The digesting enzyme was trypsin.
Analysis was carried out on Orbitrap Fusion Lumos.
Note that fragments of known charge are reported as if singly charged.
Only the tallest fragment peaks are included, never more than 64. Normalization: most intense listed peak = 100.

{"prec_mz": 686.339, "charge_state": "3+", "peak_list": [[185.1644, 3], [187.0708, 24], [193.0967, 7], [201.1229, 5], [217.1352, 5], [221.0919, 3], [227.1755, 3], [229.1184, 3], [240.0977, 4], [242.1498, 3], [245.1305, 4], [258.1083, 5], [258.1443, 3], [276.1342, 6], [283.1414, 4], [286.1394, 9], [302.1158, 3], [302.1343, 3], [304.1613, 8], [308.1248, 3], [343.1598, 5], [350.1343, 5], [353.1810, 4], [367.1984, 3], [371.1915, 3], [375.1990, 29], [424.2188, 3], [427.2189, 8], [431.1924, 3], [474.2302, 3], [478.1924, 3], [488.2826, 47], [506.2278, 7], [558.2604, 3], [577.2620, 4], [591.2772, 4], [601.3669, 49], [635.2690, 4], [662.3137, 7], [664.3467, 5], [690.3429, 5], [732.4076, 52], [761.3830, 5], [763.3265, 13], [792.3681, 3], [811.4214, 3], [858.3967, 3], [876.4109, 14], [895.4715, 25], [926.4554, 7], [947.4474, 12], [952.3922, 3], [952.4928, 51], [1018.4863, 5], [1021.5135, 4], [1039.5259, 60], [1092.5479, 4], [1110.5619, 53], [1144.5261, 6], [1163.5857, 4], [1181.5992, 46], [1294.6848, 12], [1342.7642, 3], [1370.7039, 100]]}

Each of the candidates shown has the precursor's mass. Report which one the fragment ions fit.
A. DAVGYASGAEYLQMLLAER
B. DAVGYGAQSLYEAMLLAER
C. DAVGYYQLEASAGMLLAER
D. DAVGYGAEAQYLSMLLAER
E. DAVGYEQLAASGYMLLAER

E
Matched b and y fragment ions: 11 for A, 9 for B, 9 for C, 11 for D and 20 for E.

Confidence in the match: high, 99%
Labelled peaks: 1039.5259 (y9) | 1110.5619 (y10) | 732.4076 (y6) | 952.4928 (y8) | 601.3669 (y5) | 488.2826 (y4) | 1181.5992 (y11) | 375.1990 (y3) | 895.4715 (y7) | 187.0708 (b2) | 876.4109 (b8) | 763.3265 (b7) | 947.4474 (b9) | 1294.6848 (y12) | 286.1394 (b3) | 304.1613 (y2) | 193.0967 (int. GY-CO) | 506.2278 (b5) | 1144.5261 (b12-H2O) | 343.1598 (b4) | 1018.4863 (b10) | 217.1352 (int. ML-CO) | 258.1083 (int. EQ) | 350.1343 (int. GYE) | 1021.5135 (y9-H2O) | 1163.5857 (y11-H2O) | 245.1305 (int. ML) | 353.1810 (int. EQL-H2O) | 1092.5479 (y10-H2O) | 240.0977 (int. EQ-H2O) | 635.2690 (b6) | 221.0919 (int. GY) | 242.1498 (int. QL) | 258.1443 (a3) | 858.3967 (b8-H2O) | 371.1915 (int. EQL) | 227.1755 (int. LL) | 308.1248 (int. SGY) | 478.1924 (int. GYEQ)